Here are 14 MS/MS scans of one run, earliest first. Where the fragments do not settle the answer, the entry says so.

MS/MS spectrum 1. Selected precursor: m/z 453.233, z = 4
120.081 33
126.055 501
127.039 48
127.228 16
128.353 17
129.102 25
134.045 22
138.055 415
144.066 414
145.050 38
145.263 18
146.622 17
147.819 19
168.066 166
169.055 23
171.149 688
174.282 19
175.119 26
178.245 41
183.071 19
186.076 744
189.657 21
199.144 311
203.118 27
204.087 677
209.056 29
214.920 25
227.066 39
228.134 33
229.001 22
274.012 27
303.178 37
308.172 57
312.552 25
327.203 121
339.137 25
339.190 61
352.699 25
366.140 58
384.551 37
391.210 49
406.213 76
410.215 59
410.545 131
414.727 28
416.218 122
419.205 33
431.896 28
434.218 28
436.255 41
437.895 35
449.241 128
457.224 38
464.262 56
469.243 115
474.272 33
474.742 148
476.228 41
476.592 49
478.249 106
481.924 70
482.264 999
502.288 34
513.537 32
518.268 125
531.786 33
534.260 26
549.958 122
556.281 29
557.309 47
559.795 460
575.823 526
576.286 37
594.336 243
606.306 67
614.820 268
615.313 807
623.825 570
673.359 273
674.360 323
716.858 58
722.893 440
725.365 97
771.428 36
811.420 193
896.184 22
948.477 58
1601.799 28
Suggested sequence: VVQGLHHGVS[+365.1322]QAGR
Assignment confidence: 90%
Modified residues: O-linked sugar of composition HexNAc1Hex1 on S10
Calculated monoisotopic mass: 1808.9017 Da
Intensity explained: 73%
Measured neutral mass: 1808.903 Da
Marked peaks: 138.055 HexNAc fragment, 144.066 HexNAc fragment, 168.066 HexNAc-2H2O, 171.149 a2+, 175.119 y1+, 186.076 HexNAc-H2O, 199.144 b2+, 204.087 HexNAc, 228.134 internal VQ, 303.178 y3+, 308.172 internal GLH, 327.203 b3+, 366.140 HexHexNAc, 406.213 y8++, 414.727 b8++, 416.218 y12+++, 449.241 y13+++, 464.262 b9++, 474.742 y9++, 482.264 Y0+++, 518.268 y5+, 549.958 Y1+++, 559.795 y11++, 614.820 y12-H2O++, 615.313 y12-NH3++, 623.825 y12++, 673.359 y13++, 674.360 y7+, 722.893 Y0++, 771.428 b7+, 811.420 y8+, 948.477 y9+

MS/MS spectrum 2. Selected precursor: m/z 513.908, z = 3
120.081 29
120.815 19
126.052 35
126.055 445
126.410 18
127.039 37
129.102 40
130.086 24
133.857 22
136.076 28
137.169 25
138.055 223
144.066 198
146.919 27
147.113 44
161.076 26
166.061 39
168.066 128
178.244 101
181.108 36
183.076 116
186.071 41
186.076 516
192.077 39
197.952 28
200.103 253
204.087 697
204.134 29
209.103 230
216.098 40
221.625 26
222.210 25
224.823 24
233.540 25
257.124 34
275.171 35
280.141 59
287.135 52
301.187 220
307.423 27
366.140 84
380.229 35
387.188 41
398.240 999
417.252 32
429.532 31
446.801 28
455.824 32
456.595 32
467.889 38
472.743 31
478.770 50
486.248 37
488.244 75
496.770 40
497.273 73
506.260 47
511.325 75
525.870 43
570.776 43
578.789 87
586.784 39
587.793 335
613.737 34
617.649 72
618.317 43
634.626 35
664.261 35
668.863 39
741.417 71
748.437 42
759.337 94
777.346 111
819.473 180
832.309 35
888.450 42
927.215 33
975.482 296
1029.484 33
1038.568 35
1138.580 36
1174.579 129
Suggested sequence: AQSM[+15.9949]ETLPPGK, carrying O-linked sugar of composition HexNAc1Hex1 (+365.132 Da) at an undetermined site
Assignment confidence: 90%
Measured neutral mass: 1538.702 Da
Marked peaks: 129.102 y1-H2O+, 130.086 y1-NH3+, 138.055 HexNAc fragment, 144.066 HexNAc fragment, 147.113 y1+, 168.066 HexNAc-2H2O, 183.076 b2-NH3+, 186.076 HexNAc-H2O, 200.103 b2+, 204.087 HexNAc, 204.134 y2+, 216.098 internal QS, 287.135 b3+, 301.187 y3+, 366.140 HexHexNAc, 380.229 y4-H2O+, 398.240 y4+, 488.244 y9++, 511.325 y5+, 587.793 Y0++, 664.261 b6+, 741.417 y7+, 759.337 b7-H2O+, 777.346 b7+, 888.450 y8+, 975.482 y9+, 1174.579 Y0+

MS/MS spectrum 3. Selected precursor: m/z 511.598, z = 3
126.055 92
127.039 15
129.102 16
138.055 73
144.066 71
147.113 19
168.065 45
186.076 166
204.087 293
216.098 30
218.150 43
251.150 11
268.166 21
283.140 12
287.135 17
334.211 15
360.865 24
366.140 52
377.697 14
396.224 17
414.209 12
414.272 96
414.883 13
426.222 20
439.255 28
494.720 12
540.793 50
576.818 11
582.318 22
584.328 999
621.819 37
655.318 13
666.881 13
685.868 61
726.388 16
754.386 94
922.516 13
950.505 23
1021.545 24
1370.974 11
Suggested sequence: GRAES[+365.1322]PGVPVAK
Assignment confidence: 90%
Modified residues: O-linked sugar of composition HexNAc1Hex1 on S5
Calculated monoisotopic mass: 1531.7730 Da
Intensity explained: 84%
Measured neutral mass: 1531.772 Da
Marked peaks: 129.102 y1-H2O+, 138.055 HexNAc fragment, 144.066 HexNAc fragment, 147.113 y1+, 168.065 HexNAc-2H2O, 186.076 HexNAc-H2O, 204.087 HexNAc, 218.150 y2+, 268.166 internal PVA, 334.211 y7++, 366.140 HexHexNAc, 377.697 b8++, 414.209 b4+, 414.272 y4+, 426.222 b9++, 584.328 Y0++, 655.318 b7+, 685.868 Y1++, 726.388 a8+, 754.386 b8+, 922.516 a10+, 950.505 b10+, 1021.545 b11+

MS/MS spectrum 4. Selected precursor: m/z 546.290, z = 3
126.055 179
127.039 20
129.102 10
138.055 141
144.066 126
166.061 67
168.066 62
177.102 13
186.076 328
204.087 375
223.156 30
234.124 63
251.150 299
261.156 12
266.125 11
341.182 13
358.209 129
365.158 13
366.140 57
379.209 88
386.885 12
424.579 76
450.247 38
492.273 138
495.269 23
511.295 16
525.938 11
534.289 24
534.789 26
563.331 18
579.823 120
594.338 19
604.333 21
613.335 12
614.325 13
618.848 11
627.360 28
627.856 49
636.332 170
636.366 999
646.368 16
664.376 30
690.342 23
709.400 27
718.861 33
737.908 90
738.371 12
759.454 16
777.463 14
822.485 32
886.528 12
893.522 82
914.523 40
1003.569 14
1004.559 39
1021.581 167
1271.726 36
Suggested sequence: IHQAIT[+365.1322]LHPNK
Assignment confidence: 90%
Modified residues: O-linked sugar of composition HexNAc1Hex1 on T6
Calculated monoisotopic mass: 1635.8468 Da
Intensity explained: 82%
Measured neutral mass: 1635.848 Da
Marked peaks: 129.102 y1-H2O+, 138.055 HexNAc fragment, 144.066 HexNAc fragment, 168.066 HexNAc-2H2O, 186.076 HexNAc-H2O, 204.087 HexNAc, 223.156 a2+, 251.150 b2+, 261.156 y2+, 266.125 internal HQ, 341.182 y3-NH3+, 358.209 y3+, 366.140 HexHexNAc, 379.209 b3+, 386.885 y10+++, 424.579 Y0+++, 450.247 b4+, 492.273 Y1+++, 495.269 y4+, 511.295 y9++, 563.331 b5+, 579.823 y10++, 636.366 Y0++, 646.368 b6-H2O+, 664.376 b6+, 709.400 y6+, 737.908 Y1++, 759.454 b7-H2O+, 777.463 b7+, 822.485 y7+, 886.528 a8+, 893.522 y8+, 914.523 b8+, 1003.569 y9-H2O+, 1004.559 y9-NH3+, 1021.581 y9+, 1271.726 Y0+

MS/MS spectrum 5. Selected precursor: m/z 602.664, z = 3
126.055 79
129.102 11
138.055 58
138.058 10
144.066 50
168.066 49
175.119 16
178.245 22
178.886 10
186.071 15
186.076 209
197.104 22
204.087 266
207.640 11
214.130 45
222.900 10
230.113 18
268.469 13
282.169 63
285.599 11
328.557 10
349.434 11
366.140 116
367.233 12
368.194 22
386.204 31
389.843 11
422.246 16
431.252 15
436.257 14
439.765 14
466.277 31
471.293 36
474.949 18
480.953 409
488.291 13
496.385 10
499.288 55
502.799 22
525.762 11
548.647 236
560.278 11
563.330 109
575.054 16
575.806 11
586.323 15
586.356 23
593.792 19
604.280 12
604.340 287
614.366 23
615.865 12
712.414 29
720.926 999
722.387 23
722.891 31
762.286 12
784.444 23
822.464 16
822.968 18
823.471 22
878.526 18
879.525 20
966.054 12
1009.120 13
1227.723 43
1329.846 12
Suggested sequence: no confident match
Measured neutral mass: 1804.970 Da

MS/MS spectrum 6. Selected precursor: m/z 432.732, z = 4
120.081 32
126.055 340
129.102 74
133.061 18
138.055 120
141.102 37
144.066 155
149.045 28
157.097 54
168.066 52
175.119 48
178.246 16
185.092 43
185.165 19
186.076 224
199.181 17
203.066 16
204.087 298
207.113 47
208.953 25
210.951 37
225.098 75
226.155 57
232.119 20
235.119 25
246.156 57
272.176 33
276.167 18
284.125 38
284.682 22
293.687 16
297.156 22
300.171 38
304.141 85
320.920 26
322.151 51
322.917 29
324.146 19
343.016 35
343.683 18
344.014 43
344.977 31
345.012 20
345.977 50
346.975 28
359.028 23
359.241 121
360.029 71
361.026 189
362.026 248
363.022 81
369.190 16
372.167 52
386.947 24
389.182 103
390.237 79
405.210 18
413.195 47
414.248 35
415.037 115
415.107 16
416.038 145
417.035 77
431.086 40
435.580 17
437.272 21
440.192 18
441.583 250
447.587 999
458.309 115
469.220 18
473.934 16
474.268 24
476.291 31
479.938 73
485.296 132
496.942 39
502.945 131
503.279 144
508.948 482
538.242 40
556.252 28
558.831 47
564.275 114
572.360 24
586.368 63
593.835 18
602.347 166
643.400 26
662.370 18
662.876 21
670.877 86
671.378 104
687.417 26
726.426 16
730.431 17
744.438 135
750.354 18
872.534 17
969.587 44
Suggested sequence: SPHSFPKGTQVIAR and O-linked sugar of composition HexNAc1 (+203.079 Da), position not fixed by the fragments
Assignment confidence: 90%
Measured neutral mass: 1726.899 Da
Marked peaks: 120.081 F immonium, 138.055 HexNAc fragment, 144.066 HexNAc fragment, 157.097 a2+, 168.066 HexNAc-2H2O, 175.119 y1+, 185.092 b2+, 186.076 HexNAc-H2O, 204.087 HexNAc, 225.098 internal HS, 226.155 internal PK, 235.119 internal PH, 246.156 y2+, 293.687 y5++, 304.141 b3-H2O+, 322.151 b3+, 359.241 y3+, 372.167 internal HSF, 447.587 y12+++, 458.309 y4+, 469.220 internal PHSF, 476.291 y9-H2O++, 479.938 y13+++, 485.296 y9++, 508.948 Y0+++, 538.242 b5-H2O+, 556.252 b5+, 558.831 y10++, 586.368 y5+, 593.835 y11-NH3++, 602.347 y11++, 662.370 y12-NH3++, 662.876 y12-NH3++ isotope, 670.877 y12++, 671.378 y12++ isotope, 687.417 y6+, 726.426 y7-H2O+, 744.438 y7+, 872.534 y8+, 969.587 y9+

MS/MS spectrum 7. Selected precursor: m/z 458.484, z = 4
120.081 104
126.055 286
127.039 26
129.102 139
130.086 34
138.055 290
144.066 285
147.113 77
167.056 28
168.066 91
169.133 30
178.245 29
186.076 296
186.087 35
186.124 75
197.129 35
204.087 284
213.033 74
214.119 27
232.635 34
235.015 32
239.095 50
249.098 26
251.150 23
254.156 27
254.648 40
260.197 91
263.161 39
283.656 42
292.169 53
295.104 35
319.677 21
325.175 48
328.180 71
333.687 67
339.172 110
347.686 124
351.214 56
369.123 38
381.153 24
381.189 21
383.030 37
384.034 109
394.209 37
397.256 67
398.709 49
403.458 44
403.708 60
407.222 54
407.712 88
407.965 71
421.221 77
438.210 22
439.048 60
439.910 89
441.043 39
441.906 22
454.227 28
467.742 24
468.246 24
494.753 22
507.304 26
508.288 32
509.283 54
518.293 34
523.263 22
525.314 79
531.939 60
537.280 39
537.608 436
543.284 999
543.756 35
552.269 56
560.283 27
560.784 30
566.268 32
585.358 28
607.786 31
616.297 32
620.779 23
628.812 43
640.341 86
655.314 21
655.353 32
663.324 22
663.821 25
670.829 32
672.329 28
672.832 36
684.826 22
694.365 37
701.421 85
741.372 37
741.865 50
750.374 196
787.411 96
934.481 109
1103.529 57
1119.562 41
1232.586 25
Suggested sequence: KGVS[+203.0794]HGQFFDQHLK
Assignment confidence: 90%
Modified residues: O-linked sugar of composition HexNAc1 on S4
Calculated monoisotopic mass: 1829.9060 Da
Intensity explained: 66%
Measured neutral mass: 1829.907 Da
Marked peaks: 120.081 F immonium, 129.102 y1-H2O+, 130.086 y1-NH3+, 138.055 HexNAc fragment, 144.066 HexNAc fragment, 147.113 y1+, 168.066 HexNAc-2H2O, 186.076 HexNAc-H2O, 186.087 internal GQ, 186.124 b2+, 204.087 HexNAc, 214.119 y5+++, 251.150 internal HL, 254.648 y4-NH3++, 260.197 y2+, 263.161 y4++, 283.656 b6++, 339.172 b7-NH3++, 347.686 b7++, 381.153 internal DQH, 381.189 internal GVSH, 394.209 y6++, 397.256 y3+, 407.712 Y0++++, 407.965 Y0++++ isotope, 421.221 b8++, 467.742 y7++, 468.246 y7++ isotope, 494.753 b9++, 507.304 y4-H2O+, 508.288 y4-NH3+, 509.283 b5+, 523.263 y8-NH3++, 525.314 y4+, 543.284 Y0+++, 543.756 b10-NH3++, 552.269 b10++, 560.283 y9++, 560.784 y9++ isotope, 607.786 b11-NH3++, 616.297 b11++, 628.812 y10++, 640.341 y5+, 663.324 y11-H2O++, 663.821 y11-NH3++, 672.329 y11++, 672.832 y11++ isotope, 684.826 b12++, 694.365 b7+, 741.372 b13++, 741.865 y13-NH3++, 750.374 y13++, 787.411 y6+, 934.481 y7+, 1103.529 b10+, 1119.562 y9+

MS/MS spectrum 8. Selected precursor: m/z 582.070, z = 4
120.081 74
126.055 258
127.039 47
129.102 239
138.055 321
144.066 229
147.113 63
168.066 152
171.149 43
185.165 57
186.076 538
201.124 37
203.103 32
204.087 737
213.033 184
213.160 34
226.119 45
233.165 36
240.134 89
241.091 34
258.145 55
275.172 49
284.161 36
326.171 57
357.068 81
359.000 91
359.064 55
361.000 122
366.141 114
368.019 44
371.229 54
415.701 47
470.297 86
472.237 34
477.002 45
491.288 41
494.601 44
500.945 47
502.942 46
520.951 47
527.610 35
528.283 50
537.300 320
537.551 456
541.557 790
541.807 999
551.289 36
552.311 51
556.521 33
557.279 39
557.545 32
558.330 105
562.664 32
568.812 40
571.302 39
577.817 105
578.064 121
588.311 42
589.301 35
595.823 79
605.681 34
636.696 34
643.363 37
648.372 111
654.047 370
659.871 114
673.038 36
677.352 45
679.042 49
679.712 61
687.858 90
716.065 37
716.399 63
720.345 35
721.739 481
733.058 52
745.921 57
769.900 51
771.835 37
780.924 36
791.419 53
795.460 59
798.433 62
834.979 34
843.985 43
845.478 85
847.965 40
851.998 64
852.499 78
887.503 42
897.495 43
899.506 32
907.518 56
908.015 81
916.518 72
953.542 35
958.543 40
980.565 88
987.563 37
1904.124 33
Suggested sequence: KEIVLFDKPTRGTTVQK with O-linked sugar of composition HexNAc1Hex1 (+365.132 Da) (unlocalised)
Assignment confidence: 90%
Measured neutral mass: 2324.251 Da
Marked peaks: 120.081 F immonium, 129.102 y1-H2O+, 138.055 HexNAc fragment, 144.066 HexNAc fragment, 147.113 y1+, 168.066 HexNAc-2H2O, 185.165 internal IV-CO, 186.076 HexNAc-H2O, 201.124 internal TV, 203.103 internal TT, 204.087 HexNAc, 213.160 internal IV, 240.134 b2-H2O+, 258.145 b2+, 275.172 y2+, 366.141 HexHexNAc, 371.229 b3+, 470.297 b4+, 541.557 Y1++++, 541.807 Y1++++ isotope, 558.330 y10++, 562.664 b15+++, 654.047 Y0+++, 721.739 Y1+++, 745.921 y13++, 795.460 y14++, 845.478 b7+, 851.998 y15++, 852.499 y15++ isotope, 907.518 b16++, 908.015 b16++ isotope, 916.518 y16++, 980.565 Y0++, 987.563 y9+

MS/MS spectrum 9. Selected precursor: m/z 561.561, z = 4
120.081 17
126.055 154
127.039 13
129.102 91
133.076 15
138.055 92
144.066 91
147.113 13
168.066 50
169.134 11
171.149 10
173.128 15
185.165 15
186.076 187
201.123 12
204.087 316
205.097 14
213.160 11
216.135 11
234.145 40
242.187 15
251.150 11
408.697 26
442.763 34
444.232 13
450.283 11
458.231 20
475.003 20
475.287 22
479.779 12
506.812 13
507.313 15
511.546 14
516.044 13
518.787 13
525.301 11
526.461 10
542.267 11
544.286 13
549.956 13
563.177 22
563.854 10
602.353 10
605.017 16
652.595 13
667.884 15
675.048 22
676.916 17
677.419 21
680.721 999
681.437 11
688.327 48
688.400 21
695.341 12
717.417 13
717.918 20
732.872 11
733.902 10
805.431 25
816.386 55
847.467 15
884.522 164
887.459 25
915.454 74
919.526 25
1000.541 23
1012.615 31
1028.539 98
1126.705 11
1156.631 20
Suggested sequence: VERSTDQVIKPVNVGALSK, carrying O-linked sugar of composition HexNAc1 (+203.079 Da) at an undetermined site
Assignment confidence: 90%
Measured neutral mass: 2242.215 Da
Marked peaks: 129.102 y1-H2O+, 138.055 HexNAc fragment, 144.066 HexNAc fragment, 147.113 y1+, 168.066 HexNAc-2H2O, 185.165 internal VI-CO, 186.076 HexNAc-H2O, 201.123 a2+, 204.087 HexNAc, 213.160 internal VI, 216.135 y2-H2O+, 234.145 y2+, 242.187 internal IK, 408.697 b7++, 442.763 y9++, 458.231 b8++, 475.287 y5+, 506.812 y10++, 507.313 y10++ isotope, 676.916 y13++, 677.419 y13++ isotope, 680.721 Y0+++, 688.327 b6+, 688.400 y7+, 733.902 b13++, 816.386 b7+, 847.467 b16++, 884.522 y9+, 887.459 a8+, 915.454 b8+, 1000.541 a9+, 1012.615 y10+, 1028.539 b9+, 1156.631 b10+

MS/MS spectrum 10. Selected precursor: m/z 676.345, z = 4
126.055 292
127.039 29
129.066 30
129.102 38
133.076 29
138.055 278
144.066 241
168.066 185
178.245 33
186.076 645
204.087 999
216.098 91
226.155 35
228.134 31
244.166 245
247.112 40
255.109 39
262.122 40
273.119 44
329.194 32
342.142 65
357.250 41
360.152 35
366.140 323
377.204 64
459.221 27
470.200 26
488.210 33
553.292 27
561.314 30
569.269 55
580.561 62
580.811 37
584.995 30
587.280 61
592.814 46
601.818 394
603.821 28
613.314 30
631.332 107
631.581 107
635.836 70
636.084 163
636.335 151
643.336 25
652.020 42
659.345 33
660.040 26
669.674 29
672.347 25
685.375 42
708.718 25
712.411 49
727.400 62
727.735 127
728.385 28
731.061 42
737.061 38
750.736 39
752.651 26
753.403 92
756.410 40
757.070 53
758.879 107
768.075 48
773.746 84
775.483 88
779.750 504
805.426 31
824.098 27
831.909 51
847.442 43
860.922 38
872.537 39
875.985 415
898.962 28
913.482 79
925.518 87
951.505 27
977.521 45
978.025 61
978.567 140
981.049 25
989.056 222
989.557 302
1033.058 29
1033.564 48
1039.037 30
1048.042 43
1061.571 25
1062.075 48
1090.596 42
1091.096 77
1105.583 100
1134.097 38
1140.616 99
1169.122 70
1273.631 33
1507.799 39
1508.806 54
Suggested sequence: AGSGSQVPTEPKKLEENEVIPK with O-linked sugar of composition HexNAc1Hex1 (+365.132 Da) (unlocalised)
Assignment confidence: 90%
Measured neutral mass: 2701.351 Da
Marked peaks: 129.066 b2+, 129.102 y1-H2O+, 138.055 HexNAc fragment, 144.066 HexNAc fragment, 168.066 HexNAc-2H2O, 186.076 HexNAc-H2O, 204.087 HexNAc, 216.098 b3+, 226.155 y2-H2O+, 228.134 internal QV, 244.166 y2+, 255.109 b4-H2O+, 273.119 b4+, 342.142 b5-H2O+, 357.250 y3+, 360.152 b5+, 366.140 HexHexNAc, 470.200 b6-H2O+, 488.210 b6+, 569.269 b7-H2O+, 587.280 b7+, 635.836 Y1++++, 636.084 Y1++++ isotope, 636.335 Y1++++ 2nd isotope, 660.040 y17+++, 712.411 y12++, 737.061 y20+++, 779.750 Y0+++, 847.442 Y1+++, 875.985 y15++, 925.518 y16++, 1033.058 y18++, 1033.564 y18++ isotope, 1061.571 y19++, 1062.075 y19++ isotope, 1169.122 Y0++

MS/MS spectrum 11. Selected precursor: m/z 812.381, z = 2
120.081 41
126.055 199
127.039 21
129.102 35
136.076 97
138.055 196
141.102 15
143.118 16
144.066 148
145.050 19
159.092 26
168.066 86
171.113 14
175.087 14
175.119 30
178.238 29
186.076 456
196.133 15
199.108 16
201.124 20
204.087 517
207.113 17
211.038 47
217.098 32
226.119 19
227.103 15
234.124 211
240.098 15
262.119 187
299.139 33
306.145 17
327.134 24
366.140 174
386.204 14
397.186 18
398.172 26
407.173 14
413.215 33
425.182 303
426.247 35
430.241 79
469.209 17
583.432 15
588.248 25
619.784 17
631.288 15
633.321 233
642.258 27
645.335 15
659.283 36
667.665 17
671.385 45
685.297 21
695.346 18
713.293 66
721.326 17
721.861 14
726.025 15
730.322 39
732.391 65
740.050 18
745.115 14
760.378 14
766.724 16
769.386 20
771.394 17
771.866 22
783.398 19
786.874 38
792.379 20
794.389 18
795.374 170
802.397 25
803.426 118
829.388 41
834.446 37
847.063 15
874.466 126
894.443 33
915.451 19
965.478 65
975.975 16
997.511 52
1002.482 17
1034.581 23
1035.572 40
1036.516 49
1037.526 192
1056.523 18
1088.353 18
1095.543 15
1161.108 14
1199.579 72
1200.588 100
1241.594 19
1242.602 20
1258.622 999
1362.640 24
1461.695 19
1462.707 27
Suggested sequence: NFYYAAVPS[+365.1322]AR
Assignment confidence: 90%
Modified residues: O-linked sugar of composition HexNAc1Hex1 on S9
Calculated monoisotopic mass: 1622.7464 Da
Intensity explained: 63%
Measured neutral mass: 1622.747 Da
Marked peaks: 120.081 F immonium, 136.076 Y immonium, 138.055 HexNAc fragment, 143.118 internal AV-CO, 144.066 HexNAc fragment, 168.066 HexNAc-2H2O, 171.113 internal AV, 175.119 y1+, 186.076 HexNAc-H2O, 204.087 HexNAc, 234.124 a2+, 262.119 b2+, 299.139 internal YY-CO, 306.145 internal YAA, 327.134 internal YY, 366.140 HexHexNAc, 397.186 a3+, 398.172 internal YYA, 407.173 b3-H2O+, 413.215 y4-NH3+, 425.182 b3+, 430.241 y4+, 469.209 internal YYAA, 588.248 b4+, 631.288 a5+, 642.258 b5-NH3+, 659.283 b5+, 671.385 y7+, 713.293 b6-NH3+, 730.322 b6+, 829.388 b7+, 834.446 y8+, 997.511 y9+, 1258.622 Y0+, 1461.695 Y1+, 1462.707 Y1+ isotope

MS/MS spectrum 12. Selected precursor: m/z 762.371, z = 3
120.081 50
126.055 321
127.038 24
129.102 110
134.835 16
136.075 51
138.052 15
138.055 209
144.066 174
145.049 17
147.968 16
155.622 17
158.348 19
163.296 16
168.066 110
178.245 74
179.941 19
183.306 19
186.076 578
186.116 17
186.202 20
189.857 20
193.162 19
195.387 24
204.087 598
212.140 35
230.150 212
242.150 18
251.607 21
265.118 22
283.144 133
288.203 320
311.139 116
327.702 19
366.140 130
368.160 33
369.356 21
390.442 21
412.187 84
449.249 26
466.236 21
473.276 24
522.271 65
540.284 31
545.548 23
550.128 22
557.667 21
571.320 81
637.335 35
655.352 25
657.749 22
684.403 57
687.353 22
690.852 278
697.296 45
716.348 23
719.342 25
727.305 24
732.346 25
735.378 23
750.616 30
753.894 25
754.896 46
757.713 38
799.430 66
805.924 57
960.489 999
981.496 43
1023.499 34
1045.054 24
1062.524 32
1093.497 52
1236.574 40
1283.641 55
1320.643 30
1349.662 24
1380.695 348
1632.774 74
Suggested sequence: FYT[+365.1322]KPPQC[+57.0215]VDIPADLR
Assignment confidence: 90%
Modified residues: O-linked sugar of composition HexNAc1Hex1 on T3 and carbamidomethylation on C8
Calculated monoisotopic mass: 2284.0933 Da
Intensity explained: 76%
Measured neutral mass: 2284.091 Da
Marked peaks: 120.081 F immonium, 136.075 Y immonium, 138.055 HexNAc fragment, 144.066 HexNAc fragment, 168.066 HexNAc-2H2O, 186.076 HexNAc-H2O, 204.087 HexNAc, 212.140 internal TK-H2O, 230.150 internal TK, 265.118 internal YT, 283.144 a2+, 288.203 y2+, 311.139 b2+, 366.140 HexHexNAc, 412.187 b3+, 522.271 b4-H2O+, 540.284 b4+, 571.320 y5+, 637.335 b5+, 684.403 y6+, 690.852 y12++, 697.296 internal PPQC[+57.0215]VD, 754.896 y13++, 799.430 y7+, 960.489 Y0++, 1236.574 b10+, 1283.641 y11+, 1349.662 b11+, 1380.695 y12+, 1632.774 b14+

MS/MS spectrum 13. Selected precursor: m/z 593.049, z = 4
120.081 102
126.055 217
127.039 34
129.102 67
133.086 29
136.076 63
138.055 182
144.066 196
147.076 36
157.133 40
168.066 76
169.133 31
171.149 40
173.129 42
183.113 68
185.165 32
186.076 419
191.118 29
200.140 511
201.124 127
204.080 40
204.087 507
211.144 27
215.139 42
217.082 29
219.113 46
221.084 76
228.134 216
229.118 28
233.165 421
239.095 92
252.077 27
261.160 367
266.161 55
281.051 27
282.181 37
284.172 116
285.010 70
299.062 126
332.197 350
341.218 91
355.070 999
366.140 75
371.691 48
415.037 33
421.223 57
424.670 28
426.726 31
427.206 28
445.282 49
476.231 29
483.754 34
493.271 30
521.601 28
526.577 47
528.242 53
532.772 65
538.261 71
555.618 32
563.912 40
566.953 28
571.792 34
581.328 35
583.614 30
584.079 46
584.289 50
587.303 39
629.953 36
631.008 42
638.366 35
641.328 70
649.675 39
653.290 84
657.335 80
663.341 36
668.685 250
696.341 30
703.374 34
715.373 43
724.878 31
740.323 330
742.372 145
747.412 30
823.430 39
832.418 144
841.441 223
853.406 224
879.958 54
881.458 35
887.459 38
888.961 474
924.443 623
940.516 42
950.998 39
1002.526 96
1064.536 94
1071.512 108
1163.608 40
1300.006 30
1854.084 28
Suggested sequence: NLLSEHEQLVVTLEDHK, carrying O-linked sugar of composition HexNAc1Hex1 (+365.132 Da) at an undetermined site
Assignment confidence: 90%
Measured neutral mass: 2368.167 Da
Marked peaks: 129.102 y1-H2O+, 138.055 HexNAc fragment, 144.066 HexNAc fragment, 168.066 HexNAc-2H2O, 173.129 internal LS-CO, 183.113 internal LS-H2O, 186.076 HexNAc-H2O, 200.140 a2+, 201.124 internal LS, 204.087 HexNAc, 215.139 internal TL, 217.082 internal SE, 228.134 b2+, 266.161 y2-H2O+, 284.172 y2+, 341.218 b3+, 366.140 HexHexNAc, 371.691 y6++, 421.223 y7++, 476.231 b8++, 528.242 y4+, 532.772 b9++, 641.328 y5+, 668.685 Y0+++, 715.373 y12-H2O++, 742.372 y6+, 823.430 y7-H2O+, 832.418 y14++, 841.441 y7+, 879.958 y15-H2O++, 888.961 y15++, 940.516 y8+, 1002.526 Y0++, 1064.536 b9+, 1163.608 b10+

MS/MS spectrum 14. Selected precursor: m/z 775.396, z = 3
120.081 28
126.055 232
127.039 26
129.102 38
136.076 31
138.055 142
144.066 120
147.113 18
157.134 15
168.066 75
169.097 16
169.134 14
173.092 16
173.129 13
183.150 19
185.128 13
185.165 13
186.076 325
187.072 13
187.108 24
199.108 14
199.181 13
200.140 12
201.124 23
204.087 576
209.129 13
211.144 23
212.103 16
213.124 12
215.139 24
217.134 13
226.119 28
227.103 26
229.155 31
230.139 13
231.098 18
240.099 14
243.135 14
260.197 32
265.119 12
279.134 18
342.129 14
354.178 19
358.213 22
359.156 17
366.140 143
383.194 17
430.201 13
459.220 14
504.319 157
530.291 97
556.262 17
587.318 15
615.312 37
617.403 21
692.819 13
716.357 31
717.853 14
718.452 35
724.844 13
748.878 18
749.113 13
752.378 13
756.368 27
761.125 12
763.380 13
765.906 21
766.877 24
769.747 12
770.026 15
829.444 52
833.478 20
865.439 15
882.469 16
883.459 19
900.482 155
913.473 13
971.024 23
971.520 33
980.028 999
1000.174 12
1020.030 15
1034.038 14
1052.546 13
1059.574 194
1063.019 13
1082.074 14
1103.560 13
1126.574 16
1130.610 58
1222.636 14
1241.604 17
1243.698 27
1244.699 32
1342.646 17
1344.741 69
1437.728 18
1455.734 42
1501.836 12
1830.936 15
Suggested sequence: KSENGVTLAPEDTLPFLK + O-linked sugar of composition HexNAc1Hex1 (+365.132 Da) (site open)
Assignment confidence: 90%
Measured neutral mass: 2323.166 Da
Marked peaks: 120.081 F immonium, 129.102 y1-H2O+, 138.055 HexNAc fragment, 144.066 HexNAc fragment, 147.113 y1+, 157.134 internal LA-CO, 168.066 HexNAc-2H2O, 169.097 internal AP, 173.092 b3++, 173.129 internal VT-CO, 183.150 internal LP-CO, 185.128 internal LA, 186.076 HexNAc-H2O, 199.108 b2-NH3+, 201.124 internal VT, 204.087 HexNAc, 211.144 internal LP, 215.139 internal TL, 227.103 internal PE, 260.197 y2+, 342.129 internal PED, 358.213 internal LPF, 366.140 HexHexNAc, 459.220 b4+, 504.319 y4+, 530.291 y9++, 556.262 internal PEDTL, 587.318 a6+, 615.312 b6+, 617.403 y5+, 716.357 b7+, 718.452 y6+, 829.444 b8+, 833.478 y7+, 882.469 b9-H2O+, 883.459 b9-NH3+, 900.482 b9+, 980.028 Y0++, 1059.574 y9+, 1126.574 b11+, 1130.610 y10+, 1241.604 b12+, 1243.698 y11+, 1244.699 y11+ isotope, 1342.646 b13+, 1344.741 y12+, 1437.728 b14-H2O+, 1455.734 b14+, 1830.936 y17+

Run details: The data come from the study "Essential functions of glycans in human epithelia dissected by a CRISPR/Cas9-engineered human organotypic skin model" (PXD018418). The sample was prepared from Homo sapiens. Human N/TERT-1 keratinocytes, used to build CRISPR/Cas9-engineered organotypic skin tissues, were profiled for O-GalNAc glycoproteome. Digests were desialylated, enriched by Jacalin lectin weak affinity chromatography and fractionated at high pH before ETD/HCD analysis. Sample details: run type: fraction series; strain: N/TERT-1 keratinocytes; material: cells; medium: Keratinocyte Serum-free Medium; extract: Jacalin LWAC O-GalNAc glycopeptide enrichment after neuraminidase; fraction: high pH fraction 3. Enzyme: trypsin. Instrument | Orbitrap Fusion Lumos.